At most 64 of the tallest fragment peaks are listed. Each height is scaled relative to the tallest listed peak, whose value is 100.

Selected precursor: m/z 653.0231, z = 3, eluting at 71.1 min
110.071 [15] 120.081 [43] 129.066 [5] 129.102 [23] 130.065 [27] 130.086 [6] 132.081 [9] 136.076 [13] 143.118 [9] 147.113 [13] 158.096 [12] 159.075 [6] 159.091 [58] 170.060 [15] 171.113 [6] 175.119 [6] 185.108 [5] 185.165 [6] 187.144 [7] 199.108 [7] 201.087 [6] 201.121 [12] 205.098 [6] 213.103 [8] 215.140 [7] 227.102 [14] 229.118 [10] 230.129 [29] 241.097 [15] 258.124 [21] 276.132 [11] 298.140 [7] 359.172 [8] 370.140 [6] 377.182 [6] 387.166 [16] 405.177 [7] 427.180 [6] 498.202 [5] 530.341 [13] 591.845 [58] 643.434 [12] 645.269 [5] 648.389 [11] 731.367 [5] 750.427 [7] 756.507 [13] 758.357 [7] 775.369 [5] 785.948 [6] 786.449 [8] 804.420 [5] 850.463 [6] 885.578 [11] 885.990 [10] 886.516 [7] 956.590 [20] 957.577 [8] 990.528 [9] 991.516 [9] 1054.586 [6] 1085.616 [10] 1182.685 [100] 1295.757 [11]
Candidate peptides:
- WAEAGFLPEAELLNLRK - 0.99
Elemental formula: C91H141N23O25
Error: +0.3 ppm
Matched intensity: 68%
Bond coverage: 12 of 16
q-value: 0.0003
Taxon: Mus musculus
Neutral mass: 1956.047 Da
Specificity: one end was not made by the enzyme
Order not fixed by the main ion series: G5-F6, A10-E11, N14-R16
Assigned peaks: 120.081 -> imm. F | 129.066 -> int AG | 129.102 -> y1-18 | 130.086 -> y1-17 | 147.113 -> y1 | 159.091 -> imm. W | 199.108 -> int PE-28 | 201.087 -> int AE | 205.098 -> int GF | 227.102 -> int PE | 230.129 -> a2 | 258.124 -> b2 | 276.132 -> int AGF | 298.140 -> int PEA | 359.172 -> a3 | 387.166 -> b3 | 405.177 -> int EAGF | 427.180 -> int PEAE | 530.341 -> y4 | 591.845 -> y10^2 | 643.434 -> y5 | 648.389 -> y11^2 | 750.427 -> y13^2 | 756.507 -> y6 | 775.369 -> b7 | 785.948 -> y14^2 | 786.449 -> y14^2 M+1 | 850.463 -> y15^2 | 885.990 -> y16^2 | 956.590 -> y8 | 1085.616 -> y9 | 1182.685 -> y10 | 1295.757 -> y11

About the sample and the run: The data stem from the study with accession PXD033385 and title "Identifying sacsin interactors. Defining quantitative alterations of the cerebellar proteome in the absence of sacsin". The study's record names Homo sapiens and Mus musculus. The sample: strain: C57BL/6; material: cerebellum; genotype: Sacs knockout; extract: whole tissue lysate (8 M urea); method: Orbitrap Exploris 480. Protease: trypsin. The experiment used HCD for fragmentation.